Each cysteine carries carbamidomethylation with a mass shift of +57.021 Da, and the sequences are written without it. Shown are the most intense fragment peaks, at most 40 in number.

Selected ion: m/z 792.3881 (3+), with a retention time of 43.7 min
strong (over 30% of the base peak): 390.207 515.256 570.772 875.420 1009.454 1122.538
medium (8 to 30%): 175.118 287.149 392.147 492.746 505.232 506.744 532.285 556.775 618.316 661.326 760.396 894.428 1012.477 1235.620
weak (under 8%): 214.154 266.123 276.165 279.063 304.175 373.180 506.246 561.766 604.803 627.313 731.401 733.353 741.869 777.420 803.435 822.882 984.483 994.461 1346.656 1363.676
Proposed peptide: FRLDEVDHQILDM(+31.99)LIDNTR [probable]
Formula: C101H163N29O35S; Precursor mass error: -6.8 ppm; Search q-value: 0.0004; From protein: Transcriptional regulator, AsnC family (Fjoh_2805, A5FG46); Location: 4-22; Species: Flavobacterium johnsoniae; Precursor neutral mass: 2374.142 Da; Residues the ladder does not order: F1-R2, L3-D4
Fragment annotation:
175.118 → y1
266.123 → int. HQ
276.165 → y2
279.063 → int. DM(+31.99)
287.149 → b2-NH3
304.175 → b2
373.180 → y3-NH3
390.207 → y3
392.147 → int. LDM(+31.99)
505.232 → y4
506.744 → b8(2+)
515.256 → b4-NH3
532.285 → b4
570.772 → b9(2+)
618.316 → y5
627.313 → b10(2+)
661.326 → b5
731.401 → y6
741.869 → y12-H2O(2+)
760.396 → b6
822.882 → b13(2+)
875.420 → b7
894.428 → y7
984.483 → b16-H2O(2+)
994.461 → b8-H2O
1009.454 → y8
1012.477 → b8
1122.538 → y9
1235.620 → y10
1346.656 → y11-NH3
1363.676 → y11

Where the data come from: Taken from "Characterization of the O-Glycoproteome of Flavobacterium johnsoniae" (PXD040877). Organism: Flavobacterium johnsoniae UW101. The sample: strain: UW101; material: soluble fraction; extract: SDS-PAGE gel bands, trypsin digest. The protein sample was treated with trypsin for digestion. Spectra from Orbitrap Fusion Lumos.